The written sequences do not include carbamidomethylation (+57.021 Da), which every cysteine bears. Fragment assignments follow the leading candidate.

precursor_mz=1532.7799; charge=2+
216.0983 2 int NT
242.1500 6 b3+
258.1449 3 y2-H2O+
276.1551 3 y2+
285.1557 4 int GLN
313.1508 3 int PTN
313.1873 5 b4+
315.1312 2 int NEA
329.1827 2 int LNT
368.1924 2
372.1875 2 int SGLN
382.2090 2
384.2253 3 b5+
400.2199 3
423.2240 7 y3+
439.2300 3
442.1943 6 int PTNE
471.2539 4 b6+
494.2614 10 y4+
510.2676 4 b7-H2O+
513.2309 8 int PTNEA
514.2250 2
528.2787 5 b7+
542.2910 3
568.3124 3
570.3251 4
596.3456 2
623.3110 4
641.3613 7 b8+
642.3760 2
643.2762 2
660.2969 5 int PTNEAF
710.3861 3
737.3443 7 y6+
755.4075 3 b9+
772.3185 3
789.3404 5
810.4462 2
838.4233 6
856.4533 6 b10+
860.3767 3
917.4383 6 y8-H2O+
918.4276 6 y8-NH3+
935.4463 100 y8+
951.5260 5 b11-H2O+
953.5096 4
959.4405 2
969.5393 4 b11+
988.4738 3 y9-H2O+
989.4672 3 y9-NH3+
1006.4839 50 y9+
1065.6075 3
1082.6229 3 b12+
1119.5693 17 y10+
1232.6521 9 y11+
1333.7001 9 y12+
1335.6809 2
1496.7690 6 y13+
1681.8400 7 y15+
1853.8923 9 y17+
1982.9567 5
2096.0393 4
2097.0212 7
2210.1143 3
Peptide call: AAVAASGLNTLLEGDGQYTLLAPTNEAFEK
Conf.: 99%
Molecular formula: C135H214N34O47; Theoretical neutral mass: 3063.5401 Da; Share of listed intensity explained: 80%; Bonds covered: 22 of 29; Measured neutral mass: 3063.545 Da; Residues whose order the peaks leave open: A1-V3, G14-D15, G16-Q17, P23-T24, N25-E26, E29-K30

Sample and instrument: Source species: Sus scrofa domesticus. The sample: material: decellularized heart extracellular matrix hydrogel. The digesting enzyme was trypsin. Mass spectrometer Q Exactive HF, fragmentation HCD.